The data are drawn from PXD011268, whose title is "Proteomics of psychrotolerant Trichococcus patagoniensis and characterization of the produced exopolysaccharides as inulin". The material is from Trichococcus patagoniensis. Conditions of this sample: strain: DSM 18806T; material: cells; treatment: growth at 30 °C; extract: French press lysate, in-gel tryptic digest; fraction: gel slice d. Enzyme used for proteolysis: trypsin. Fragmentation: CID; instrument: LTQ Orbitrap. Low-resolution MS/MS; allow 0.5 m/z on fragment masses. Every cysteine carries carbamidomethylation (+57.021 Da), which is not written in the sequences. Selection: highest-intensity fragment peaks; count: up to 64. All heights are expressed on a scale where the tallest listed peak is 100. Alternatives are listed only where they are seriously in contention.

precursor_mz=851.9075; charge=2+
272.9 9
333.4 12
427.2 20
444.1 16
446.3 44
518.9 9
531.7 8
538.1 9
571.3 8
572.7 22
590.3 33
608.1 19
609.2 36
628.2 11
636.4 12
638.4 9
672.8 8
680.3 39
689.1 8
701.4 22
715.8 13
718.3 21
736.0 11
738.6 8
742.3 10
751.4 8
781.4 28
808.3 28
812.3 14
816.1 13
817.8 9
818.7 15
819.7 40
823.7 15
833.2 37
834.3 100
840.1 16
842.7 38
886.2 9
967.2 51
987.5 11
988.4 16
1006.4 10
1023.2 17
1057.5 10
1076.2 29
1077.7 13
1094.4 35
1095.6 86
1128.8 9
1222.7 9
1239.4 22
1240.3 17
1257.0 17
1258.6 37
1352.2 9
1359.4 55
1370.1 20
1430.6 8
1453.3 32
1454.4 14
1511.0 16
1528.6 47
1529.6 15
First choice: SNAATYQDATAYLTGR, probability 99%
Elemental formula: C72H111N21O27
Intensity explained: 56%
Bond coverage: 12 of 15
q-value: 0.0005
Protein: Peptidoglycan hydrolase (C8U37_109147, A0A2T5IKN3)
Species: Trichococcus patagoniensis
Neutral mass: 1701.800 Da
Order not shown by the fragments: D8-A9, L13-G15
Assigned peaks: {"272.9": "b(3)", "427.2": "b(5)-H2O or y(8) 2+", "446.3": "y(4)", "590.3": "b(6)-H2O", "608.1": "b(6)", "609.2": "y(5)", "680.3": "y(6)", "715.8": "y(13) 2+", "718.3": "b(7)-H2O", "736.0": "b(7)", "751.4": "y(14) 2+", "781.4": "y(7)", "808.3": "y(15) 2+", "833.2": "b(8)-H2O", "842.7": "parent-H2O 2+", "967.2": "y(9)", "1006.4": "b(10)-NH3", "1023.2": "b(10)", "1094.4": "b(11)", "1095.6": "y(10)", "1239.4": "b(12)-H2O", "1240.3": "b(12)-H2O iso1", "1258.6": "y(11)", "1359.4": "y(12)", "1430.6": "y(13)", "1528.6": "b(15)", "1529.6": "b(15) iso1"}